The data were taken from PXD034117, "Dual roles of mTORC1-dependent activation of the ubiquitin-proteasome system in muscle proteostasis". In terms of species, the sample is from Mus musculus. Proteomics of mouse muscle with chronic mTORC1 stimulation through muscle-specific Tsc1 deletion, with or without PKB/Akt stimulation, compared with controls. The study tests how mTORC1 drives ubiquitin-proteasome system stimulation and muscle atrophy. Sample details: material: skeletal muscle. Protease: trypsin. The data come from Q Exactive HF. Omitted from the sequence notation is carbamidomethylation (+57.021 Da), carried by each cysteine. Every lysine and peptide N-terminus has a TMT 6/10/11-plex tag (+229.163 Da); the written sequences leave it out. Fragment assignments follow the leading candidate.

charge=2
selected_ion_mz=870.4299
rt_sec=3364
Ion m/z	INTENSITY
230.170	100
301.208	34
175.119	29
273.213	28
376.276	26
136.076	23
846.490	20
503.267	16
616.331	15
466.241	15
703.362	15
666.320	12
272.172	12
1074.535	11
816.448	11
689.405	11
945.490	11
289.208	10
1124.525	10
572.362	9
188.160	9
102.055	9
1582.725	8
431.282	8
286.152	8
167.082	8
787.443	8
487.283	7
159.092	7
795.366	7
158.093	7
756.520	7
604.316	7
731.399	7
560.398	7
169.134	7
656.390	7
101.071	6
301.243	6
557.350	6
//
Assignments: {"175.119": "y1 +R", "466.241": "y3 +YQ", "666.320": "y5 +AE", "795.366": "y6 +E", "1124.525": "y9 +SLE", "301.208": "b1 +A", "487.283": "b2 +W", "616.331": "b3 +E", "703.362": "b4 +S", "816.448": "b5 +L", "945.490": "b6 +E", "1074.535": "b7 +E", "158.093": "y1-NH3", "286.152": "y2-NH3", "273.213": "a1", "101.071": "Imm-Q", "102.055": "Imm-E", "136.076": "Imm-Y", "159.092": "Imm-W", "230.170": "whole tag"}
Proposed peptides: {"AWESLEEAEYQR": 0.99}
PTMs: only the fixed ones
Chemical formula: C74[13C]4H115N18[15N]O26
Monoisotopic mass: 1738.8365 Da
Precursor mass error: +5.0 ppm
Explained intensity: 65%
Cleavages seen: 9 of 11
Source protein: Spectrin beta chain, erythrocytic (Sptb, P15508)
Residues: 395-406
Protein's organism: Mus musculus
Order taken from the database: A8-E9, Y10-Q11